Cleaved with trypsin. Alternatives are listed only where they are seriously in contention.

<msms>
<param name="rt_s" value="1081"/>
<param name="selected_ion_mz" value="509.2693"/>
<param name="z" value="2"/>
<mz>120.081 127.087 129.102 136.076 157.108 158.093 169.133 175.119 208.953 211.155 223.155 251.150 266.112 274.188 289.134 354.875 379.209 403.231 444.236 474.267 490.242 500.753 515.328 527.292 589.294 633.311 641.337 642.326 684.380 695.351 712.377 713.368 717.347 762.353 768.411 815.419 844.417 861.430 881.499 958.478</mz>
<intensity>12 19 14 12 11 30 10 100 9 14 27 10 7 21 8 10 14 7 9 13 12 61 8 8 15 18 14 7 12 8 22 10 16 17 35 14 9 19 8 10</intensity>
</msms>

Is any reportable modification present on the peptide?
None to report.

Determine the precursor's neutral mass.
A neutral mass of 1016.524 Da follows from (m/z − 1.00728) × 2.

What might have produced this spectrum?
RVEAANAMR
Certainty: good, 90%

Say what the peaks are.
157.108: y1-H2O, 158.093: y1-NH3, 175.119: y1, 289.134: y2-NH3, 500.753: parent-NH3++, 527.292: b5, 633.311: y6, 641.337: b6, 684.380: a7, 695.351: b7-NH3, 712.377: b7, 762.353: y7, 861.430: y8

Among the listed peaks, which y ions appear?
y1, y6, y7 and y8.

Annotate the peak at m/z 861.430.
The annotation at m/z 861.430 is y8, which stands for the last 8 residues (VEAANAMR), charge 1+.